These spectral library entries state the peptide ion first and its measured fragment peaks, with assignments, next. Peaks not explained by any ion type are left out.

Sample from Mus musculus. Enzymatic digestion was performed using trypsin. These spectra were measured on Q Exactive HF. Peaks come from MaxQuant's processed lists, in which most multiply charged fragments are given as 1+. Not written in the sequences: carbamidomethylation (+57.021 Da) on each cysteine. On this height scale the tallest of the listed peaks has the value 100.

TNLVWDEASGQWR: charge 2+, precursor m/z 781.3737
  159.092 -> 6 "imm. W"
  175.120 -> 5 "y1"
  185.165 -> 1 "internal LV-CO"
  188.103 -> 2 "a2"
  199.072 -> 3 "b2-NH3"
  200.140 -> 2 "internal NL-CO"
  213.160 -> 2 "internal LV"
  216.098 -> 100 "b2"
  228.135 -> 2 "internal NL"
  286.155 -> 1 "internal VW"
  301.188 -> 4 "a3"
  311.172 -> 1 "b3-H2O"
  327.203 -> 1 "internal NLV"
  329.183 -> 80 "b3"
  344.172 -> 1 "y2-NH3"
  361.199 -> 3 "y2"
  400.256 -> 3 "a4"
  411.225 -> 2 "b4-NH3"
  428.251 -> 9 "b4"
  546.280 -> 5 "y4"
  633.312 -> 12 "y5"
  704.349 -> 13 "y6"
  815.380 -> 3 "y7-H2O"
  833.391 -> 20 "y7"
  948.418 -> 33 "y8"
  1134.499 -> 77 "y9"
  1233.568 -> 21 "y10"
  1346.651 -> 6 "y11"
Match confidence: 99%

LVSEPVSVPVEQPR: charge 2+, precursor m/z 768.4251
  101.072 -> 7 "imm. Q"
  169.134 -> 31 "internal PV-CO"
  175.120 -> 16 "y1"
  185.165 -> 68 "a2"
  197.129 -> 19 "internal PV"
  213.160 -> 46 "b2"
  217.083 -> 15 "internal SE"
  266.151 -> 10 "internal PVS-H2O"
  282.181 -> 11 "b3-H2O"
  284.161 -> 15 "internal PVS"
  300.193 -> 12 "b3"
  725.395 -> 100 "y6"
  824.463 -> 7 "y7"
  911.496 -> 44 "y8"
  1107.615 -> 86 "y10"
Match confidence: 99%

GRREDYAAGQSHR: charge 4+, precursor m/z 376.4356
  101.072 -> 16 "imm. Q"
  110.072 -> 46 "imm. H"
  136.076 -> 62 "imm. Y"
  175.119 -> 100 "y1"
  235.108 -> 6 "internal YA"
  312.178 -> 40 "y2"
  389.186 -> 31 "b6(2+)"
  399.211 -> 77 "y3"
  424.703 -> 8 "b7(2+)"
  460.225 -> 13 "b8(2+)"
  488.736 -> 9 "b9(2+)"
  510.243 -> 13 "y4-NH3"
  567.265 -> 22 "y5-NH3"
  614.302 -> 38 "b5"
Match confidence: 99%

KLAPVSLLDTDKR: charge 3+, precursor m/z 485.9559
  175.119 -> 61 "y1"
  197.129 -> 21 "b4-NH3(2+)"
  242.187 -> 15 "b2"
  282.182 -> 18 "internal LAP"
  303.214 -> 100 "y2"
  410.277 -> 14 "b4"
  519.290 -> 30 "y4"
  634.316 -> 53 "y5"
  747.402 -> 18 "y6"
  947.518 -> 15 "y8"
Match confidence: 99%

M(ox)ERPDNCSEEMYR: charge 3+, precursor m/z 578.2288
  102.055 -> 33 "imm. E"
  104.053 -> 8 "imm. M"
  133.043 -> 69 "imm. C(cam)"
  136.076 -> 66 "imm. Y"
  175.119 -> 79 "y1"
  213.087 -> 15 "b2-CH4SO"
  321.156 -> 18 "y2-NH3"
  338.182 -> 53 "y2"
  369.187 -> 9 "b3-CH4SO"
  433.186 -> 10 "b3"
  469.223 -> 88 "y3"
  598.265 -> 100 "y4"
  645.266 -> 13 "b5"
  709.296 -> 13 "y5-H2O"
  727.307 -> 82 "y5"
  759.308 -> 66 "b6"
  814.338 -> 84 "y6"
Match confidence: 99%